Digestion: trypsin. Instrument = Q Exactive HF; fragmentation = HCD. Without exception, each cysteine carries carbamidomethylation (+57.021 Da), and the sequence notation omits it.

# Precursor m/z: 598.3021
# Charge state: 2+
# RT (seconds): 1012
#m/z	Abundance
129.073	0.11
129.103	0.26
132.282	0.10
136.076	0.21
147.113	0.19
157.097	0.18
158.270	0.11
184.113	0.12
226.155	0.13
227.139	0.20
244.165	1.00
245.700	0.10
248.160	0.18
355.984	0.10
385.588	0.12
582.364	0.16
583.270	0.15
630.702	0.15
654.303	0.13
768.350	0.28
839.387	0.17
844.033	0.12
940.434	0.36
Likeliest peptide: VGVTANAGYDTK, 0.99
PTMs: none
Molecular formula: C51H82N14O19
Theoretical neutral mass: 1194.5881 Da
Error: +1.3 ppm
Bonds covered: 8 of 11
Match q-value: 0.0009
Order not fixed by the main ion series: V1-G2, G8-D10
Fragment ions: a_2 (129.103), imm(Y) (136.076), y_1 (147.113), b_2 (157.097), y_2 (248.160), y_5 (583.270), y_6 (654.303), y_7 (768.350), y_8 (839.387), y_9 (940.434)